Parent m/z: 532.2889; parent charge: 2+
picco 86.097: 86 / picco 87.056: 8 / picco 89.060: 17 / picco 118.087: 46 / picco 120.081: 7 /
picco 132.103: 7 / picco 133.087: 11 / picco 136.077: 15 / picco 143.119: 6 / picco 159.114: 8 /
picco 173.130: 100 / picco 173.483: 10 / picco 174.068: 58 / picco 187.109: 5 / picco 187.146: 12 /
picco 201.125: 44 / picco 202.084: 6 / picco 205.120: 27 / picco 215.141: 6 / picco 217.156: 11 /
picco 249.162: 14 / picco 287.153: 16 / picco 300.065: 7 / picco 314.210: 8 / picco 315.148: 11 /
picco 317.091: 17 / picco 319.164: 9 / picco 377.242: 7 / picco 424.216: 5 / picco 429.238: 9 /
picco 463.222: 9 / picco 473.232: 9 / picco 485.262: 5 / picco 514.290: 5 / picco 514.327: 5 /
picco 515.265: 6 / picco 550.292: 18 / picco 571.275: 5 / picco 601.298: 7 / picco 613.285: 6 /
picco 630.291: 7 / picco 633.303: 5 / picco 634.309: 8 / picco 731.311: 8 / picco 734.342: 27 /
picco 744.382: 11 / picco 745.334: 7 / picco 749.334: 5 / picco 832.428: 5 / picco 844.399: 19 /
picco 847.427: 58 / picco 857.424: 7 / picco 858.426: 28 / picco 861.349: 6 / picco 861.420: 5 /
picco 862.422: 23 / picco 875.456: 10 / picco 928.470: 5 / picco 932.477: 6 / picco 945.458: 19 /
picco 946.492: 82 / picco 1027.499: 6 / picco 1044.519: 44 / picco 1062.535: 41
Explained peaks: 86.097 imm L/I, 118.087 y1, 136.077 imm Y, 217.156 y2, 249.162 a2, 463.222 b4, 601.298 b6-H2O, 734.342 b7, 847.427 b8, 946.492 b9
Hits:
#1 YIGEVGDIVV (0.90)
Molecular formula: C49H78N10O16; Precursor mass error: +3.3 ppm; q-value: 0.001; Precursor neutral mass: 1062.563 Da

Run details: Organism: Homo sapiens. Protease digestion: not performed. Instrument for these spectra: Orbitrap Fusion.